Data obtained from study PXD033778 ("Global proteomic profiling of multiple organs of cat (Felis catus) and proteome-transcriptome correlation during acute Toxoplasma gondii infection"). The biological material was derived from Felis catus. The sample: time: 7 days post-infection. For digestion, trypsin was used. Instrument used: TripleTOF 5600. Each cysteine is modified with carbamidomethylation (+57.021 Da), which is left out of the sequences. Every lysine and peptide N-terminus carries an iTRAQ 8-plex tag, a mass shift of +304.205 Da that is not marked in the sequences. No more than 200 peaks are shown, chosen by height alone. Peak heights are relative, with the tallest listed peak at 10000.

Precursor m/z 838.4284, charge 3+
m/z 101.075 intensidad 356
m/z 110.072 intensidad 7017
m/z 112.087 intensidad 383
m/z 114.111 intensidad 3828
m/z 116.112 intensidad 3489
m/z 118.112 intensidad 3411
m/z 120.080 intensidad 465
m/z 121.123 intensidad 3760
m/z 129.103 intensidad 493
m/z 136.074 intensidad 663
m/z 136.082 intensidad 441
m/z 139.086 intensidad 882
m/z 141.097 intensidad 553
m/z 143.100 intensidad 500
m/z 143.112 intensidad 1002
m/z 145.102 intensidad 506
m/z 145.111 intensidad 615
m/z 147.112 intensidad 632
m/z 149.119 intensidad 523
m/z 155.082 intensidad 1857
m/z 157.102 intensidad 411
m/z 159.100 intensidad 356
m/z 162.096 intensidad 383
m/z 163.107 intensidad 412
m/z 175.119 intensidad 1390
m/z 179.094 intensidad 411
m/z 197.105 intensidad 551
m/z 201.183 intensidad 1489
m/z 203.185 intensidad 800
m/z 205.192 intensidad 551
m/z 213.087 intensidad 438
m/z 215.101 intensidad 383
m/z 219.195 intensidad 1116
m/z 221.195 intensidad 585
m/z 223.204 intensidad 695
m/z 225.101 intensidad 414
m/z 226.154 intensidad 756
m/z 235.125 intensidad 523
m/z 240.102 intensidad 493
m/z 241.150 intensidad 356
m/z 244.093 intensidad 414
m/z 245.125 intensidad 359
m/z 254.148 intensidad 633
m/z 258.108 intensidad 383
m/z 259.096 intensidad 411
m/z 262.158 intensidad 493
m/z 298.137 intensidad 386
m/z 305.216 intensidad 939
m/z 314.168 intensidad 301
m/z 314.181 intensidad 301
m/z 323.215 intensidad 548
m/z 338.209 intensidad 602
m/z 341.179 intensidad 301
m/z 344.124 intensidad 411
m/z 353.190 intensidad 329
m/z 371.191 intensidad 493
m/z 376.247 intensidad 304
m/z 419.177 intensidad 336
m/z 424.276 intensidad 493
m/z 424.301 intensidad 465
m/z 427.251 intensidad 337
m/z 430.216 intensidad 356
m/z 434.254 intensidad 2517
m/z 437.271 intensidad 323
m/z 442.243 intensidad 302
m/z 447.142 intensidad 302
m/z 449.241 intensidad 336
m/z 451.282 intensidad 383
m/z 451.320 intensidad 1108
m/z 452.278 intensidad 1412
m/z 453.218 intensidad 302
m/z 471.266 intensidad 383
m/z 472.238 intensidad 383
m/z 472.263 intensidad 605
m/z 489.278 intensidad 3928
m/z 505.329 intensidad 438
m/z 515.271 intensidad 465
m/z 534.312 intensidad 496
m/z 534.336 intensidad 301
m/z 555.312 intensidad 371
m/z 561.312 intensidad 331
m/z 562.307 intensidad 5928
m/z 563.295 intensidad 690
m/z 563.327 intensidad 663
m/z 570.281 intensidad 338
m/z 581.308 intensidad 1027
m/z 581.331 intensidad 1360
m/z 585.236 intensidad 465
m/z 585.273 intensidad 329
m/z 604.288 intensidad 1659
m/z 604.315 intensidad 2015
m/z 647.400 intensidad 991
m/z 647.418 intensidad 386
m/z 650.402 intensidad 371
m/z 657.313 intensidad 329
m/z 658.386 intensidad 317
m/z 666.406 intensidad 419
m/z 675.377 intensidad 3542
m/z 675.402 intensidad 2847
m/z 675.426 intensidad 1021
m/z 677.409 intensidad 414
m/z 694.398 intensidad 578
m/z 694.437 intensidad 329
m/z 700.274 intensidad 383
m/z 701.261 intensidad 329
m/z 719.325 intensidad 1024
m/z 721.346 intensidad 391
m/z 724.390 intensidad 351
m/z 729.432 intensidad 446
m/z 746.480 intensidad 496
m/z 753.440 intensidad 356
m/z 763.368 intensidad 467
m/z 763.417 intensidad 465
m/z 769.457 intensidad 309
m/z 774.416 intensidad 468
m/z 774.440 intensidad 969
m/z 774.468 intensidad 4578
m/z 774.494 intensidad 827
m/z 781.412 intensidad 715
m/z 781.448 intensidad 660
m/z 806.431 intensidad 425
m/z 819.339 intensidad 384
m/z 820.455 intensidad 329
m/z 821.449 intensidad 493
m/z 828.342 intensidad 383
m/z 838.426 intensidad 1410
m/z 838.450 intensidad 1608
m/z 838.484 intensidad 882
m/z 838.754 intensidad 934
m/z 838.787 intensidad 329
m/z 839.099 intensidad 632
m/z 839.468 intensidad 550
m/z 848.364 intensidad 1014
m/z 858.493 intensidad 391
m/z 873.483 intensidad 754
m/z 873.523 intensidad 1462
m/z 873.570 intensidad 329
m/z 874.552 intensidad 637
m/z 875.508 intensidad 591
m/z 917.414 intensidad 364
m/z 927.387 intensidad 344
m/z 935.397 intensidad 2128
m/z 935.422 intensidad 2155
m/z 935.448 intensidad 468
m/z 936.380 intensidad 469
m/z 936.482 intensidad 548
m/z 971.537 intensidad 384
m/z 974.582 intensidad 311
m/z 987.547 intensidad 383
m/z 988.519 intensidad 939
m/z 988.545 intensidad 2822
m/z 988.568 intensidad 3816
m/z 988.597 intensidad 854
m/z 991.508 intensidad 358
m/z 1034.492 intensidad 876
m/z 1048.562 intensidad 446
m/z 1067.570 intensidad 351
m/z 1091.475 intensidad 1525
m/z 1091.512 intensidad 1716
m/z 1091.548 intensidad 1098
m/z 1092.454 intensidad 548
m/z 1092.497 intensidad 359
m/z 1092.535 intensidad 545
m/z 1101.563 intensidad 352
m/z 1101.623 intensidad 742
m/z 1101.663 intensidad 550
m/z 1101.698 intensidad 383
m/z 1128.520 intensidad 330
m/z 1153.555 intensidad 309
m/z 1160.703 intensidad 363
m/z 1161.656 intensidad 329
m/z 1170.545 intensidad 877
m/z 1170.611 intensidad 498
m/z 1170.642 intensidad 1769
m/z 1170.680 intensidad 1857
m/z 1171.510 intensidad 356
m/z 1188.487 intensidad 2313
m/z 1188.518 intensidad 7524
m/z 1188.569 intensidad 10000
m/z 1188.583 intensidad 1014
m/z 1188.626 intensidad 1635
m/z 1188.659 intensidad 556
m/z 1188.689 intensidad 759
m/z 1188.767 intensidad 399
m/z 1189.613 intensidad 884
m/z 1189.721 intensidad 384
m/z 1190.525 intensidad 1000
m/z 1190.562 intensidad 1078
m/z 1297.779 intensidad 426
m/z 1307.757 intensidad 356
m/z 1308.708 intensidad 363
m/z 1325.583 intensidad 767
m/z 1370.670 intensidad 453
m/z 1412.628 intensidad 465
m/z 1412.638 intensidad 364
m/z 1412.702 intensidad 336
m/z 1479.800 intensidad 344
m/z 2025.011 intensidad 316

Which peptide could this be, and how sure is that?
EQIVVDLSHPGVSEDDQVSR 99%

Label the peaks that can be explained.
110.072 is immonium H, 112.087 is immonium R-NH3, 114.111 is reporter, 116.112 is reporter, 118.112 is reporter, 121.123 is reporter, 155.082 is internal PG, 175.119 is y1, 215.101 is internal VD, 244.093 is internal DQ, 245.125 is y2-NH3, 305.216 is whole tag, 434.254 is b1, 471.266 is y4-H2O, 489.278 is y4, 534.312 is a2, 562.307 is b2, 604.315 is y5, 647.400 is a3, 675.402 is b3, 719.325 is y6, 763.368 is y14 2+, 774.468 is b4, 848.364 is y7, 873.523 is b5, 917.414 is y8-H2O, 935.397 is y8, 971.537 is b6-NH3, 988.568 is b6, 1034.492 is y9, 1091.512 is y10, 1101.663 is b7, 1170.545 is y11-H2O, 1170.680 is b8-H2O, 1171.510 is y11-NH3, 1188.569 is y11, 1188.689 is b8, 1308.708 is b9-NH3, 1325.583 is y12, 1412.628 is y13, 1479.800 is b11, 2025.011 is b16

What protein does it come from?
UDP-glucose 6-dehydrogenase (UGDH, A0ABI7YGM7), residues 374 to 393.

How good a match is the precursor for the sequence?
Theoretical m/z 838.4310; mass error -3.1 ppm.

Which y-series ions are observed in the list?
y1, y4, y5, y6, y7, y8, y9, y10, y11, y12, y13 and y14.